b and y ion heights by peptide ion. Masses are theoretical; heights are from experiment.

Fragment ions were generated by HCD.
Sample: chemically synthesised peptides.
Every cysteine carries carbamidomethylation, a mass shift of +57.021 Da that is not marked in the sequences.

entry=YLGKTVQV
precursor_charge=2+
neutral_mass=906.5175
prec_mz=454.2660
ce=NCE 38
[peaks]
118.086:72 (y1)
246.145:78 (y2)
277.155:56 (b2)
334.176:11 (b3)
345.213:22 (y3)
446.261:11 (y4)
462.271:11 (b4)
563.319:28 (b5)
574.356:17 (y5)
631.377:100 (y6)
662.387:17 (b6)
744.461:22 (y7)

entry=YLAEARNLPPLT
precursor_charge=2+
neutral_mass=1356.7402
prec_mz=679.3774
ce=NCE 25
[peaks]
120.066:1 (y1)
277.155:11 (b2)
330.202:6 (y3)
348.192:4 (b3)
427.255:93 (y4)
466.253:8 (b8²⁺)
477.234:1 (b4)
514.780:29 (b9²⁺)
541.304:2 (y10²⁺)
563.306:29 (b10²⁺)
619.848:18 (b11²⁺)
810.483:3 (y7)
818.416:3 (b7)
881.520:6 (y8)
931.500:100 (b8)
1010.563:5 (y9)
1028.552:5 (b9)
1081.600:19 (y10)
1238.689:2 (b11)

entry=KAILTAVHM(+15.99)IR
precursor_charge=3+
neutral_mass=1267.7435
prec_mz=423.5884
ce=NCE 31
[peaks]
175.119:19 (y1)
200.139:9 (b2)
286.652:52 (y4²⁺)
288.203:20 (y2)
313.223:10 (b3)
336.187:22 (y5²⁺)
371.705:20 (y6²⁺)
417.763:6 (b8²⁺)
422.229:57 (y7²⁺)
426.307:9 (b4)
435.238:40 (y3)
478.771:58 (y8²⁺)
491.281:5 (b9²⁺)
527.355:6 (b5)
535.313:21 (y9²⁺)
570.832:33 (y10²⁺)
572.297:100 (y4)
598.392:24 (b6)
671.366:37 (y5)
697.461:13 (b7)
742.403:40 (y6)
843.451:55 (y7)
956.535:26 (y8)